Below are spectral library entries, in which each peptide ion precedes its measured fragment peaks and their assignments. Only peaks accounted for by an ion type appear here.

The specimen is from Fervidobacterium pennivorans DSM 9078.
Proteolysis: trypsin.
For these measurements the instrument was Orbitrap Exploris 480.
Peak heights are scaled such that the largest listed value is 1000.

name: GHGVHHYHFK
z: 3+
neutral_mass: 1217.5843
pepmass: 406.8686
peak	Peak m/z	Height	Ion
1	120.08	258	imm. F
2	129.10	1000	y1-H2O
3	130.09	357	y1-NH3
4	136.08	192	imm. Y
5	147.11	575	y1
6	167.09	151	a2
7	195.09	210	b2
8	252.11	65	b3
9	301.13	102	internal-HY
10	366.18	76	y5++
11	431.24	61	y3
12	434.71	42	y6++
13	488.24	48	b5
14	512.76	49	y8++
15	594.30	71	y4
16	731.35	80	y5
17	788.35	43	b7
P(correct): 99%

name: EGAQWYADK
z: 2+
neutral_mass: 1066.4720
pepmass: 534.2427
peak	Peak m/z	Height	Ion
1	129.10	400	y1-H2O
2	130.09	188	y1-NH3
3	136.08	1000	imm. Y
4	147.11	401	y1
5	159.09	89	imm. W
6	169.06	120	b2-H2O
7	187.07	114	b2
8	200.10	129	internal-AQ
9	240.10	121	b3-H2O
10	257.12	260	internal-GAQ
11	262.14	310	y2
12	333.18	417	y3
13	368.16	143	b4-H2O
14	496.24	399	y4
15	554.23	72	b5-H2O
16	682.32	350	y5
17	793.35	241	y6-NH3
18	938.44	63	y8
P(correct): 99%

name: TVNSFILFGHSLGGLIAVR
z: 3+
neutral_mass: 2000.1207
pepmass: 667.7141
peak	Peak m/z	Height	Ion
1	120.08	305	imm. F
2	173.13	1000	a2
3	175.12	88	y1
4	201.12	250	b2
5	202.08	65	internal-NS
6	261.16	41	internal-FI
7	331.14	41	internal-NSF-H2O
8	345.22	70	y3
9	349.15	150	internal-NSF
10	462.23	66	internal-NSFI
11	511.81	57	y10++
12	540.32	42	y11++
13	613.85	55	y12++
14	670.39	87	y13++
15	685.44	141	y7
16	726.94	68	y14++
17	798.52	95	y8
18	835.48	53	y16-NH3++
19	843.99	50	y16++
20	885.55	204	y9
21	892.50	44	y17-NH3++
22	901.01	117	y17++
23	1022.61	85	y10
24	1079.63	238	y11
25	1226.70	206	y12
26	1339.79	122	y13
P(correct): 99%

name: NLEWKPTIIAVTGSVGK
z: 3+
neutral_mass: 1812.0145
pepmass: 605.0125
peak	Peak m/z	Height	Ion
1	129.10	1000	y1-H2O
2	147.11	164	y1
3	159.09	229	imm. W
4	200.14	865	a2
5	204.13	301	y2
6	228.13	384	b2
7	312.19	202	internal-PTI
8	357.18	231	b3
9	447.26	344	y5
10	548.30	519	y6
11	718.41	596	y8
12	831.49	172	y9
13	982.53	246	b8
14	1142.67	385	y12
P(correct): 99%

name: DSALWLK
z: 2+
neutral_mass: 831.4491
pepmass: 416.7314
peak	Peak m/z	Height	Ion
1	129.10	1000	y1-H2O
2	130.09	232	y1-NH3
3	147.11	509	y1
4	159.09	365	imm. W
5	175.07	566	a2
6	185.06	185	b2-H2O
7	203.07	174	b2
8	256.09	192	b3-H2O
9	260.20	209	y2
10	446.28	245	y3
11	559.36	261	y4
12	630.40	287	y5
P(correct): 99%

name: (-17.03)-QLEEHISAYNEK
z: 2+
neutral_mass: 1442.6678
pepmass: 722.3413
peak	Peak m/z	Height	Ion
1	129.10	555	y1-H2O
2	130.09	292	y1-NH3
3	136.08	361	imm. Y
4	147.11	510	y1
5	197.13	143	a2
6	223.15	117	internal-HI-CO
7	225.12	112	b2
8	243.13	129	internal-LE
9	251.15	90	internal-HI
10	258.14	330	y2-H2O
11	267.11	97	internal-EH
12	276.15	239	y2
13	278.11	83	internal-YN
14	354.17	118	b3
15	373.17	158	y3-NH3
16	390.20	276	y3
17	481.24	295	y8++
18	553.26	178	y4
19	592.27	468	a5
20	620.27	1000	b5
21	624.30	188	y5
22	705.36	201	a6
23	711.33	856	y6
24	733.35	411	b6
25	802.37	145	b7-H2O
26	820.38	266	b7
27	824.41	508	y7
28	873.41	327	b8-H2O
29	891.42	291	b8
30	961.47	236	y8
31	1054.48	214	b9
32	1168.52	207	b10
33	1297.57	114	b11
P(correct): 99%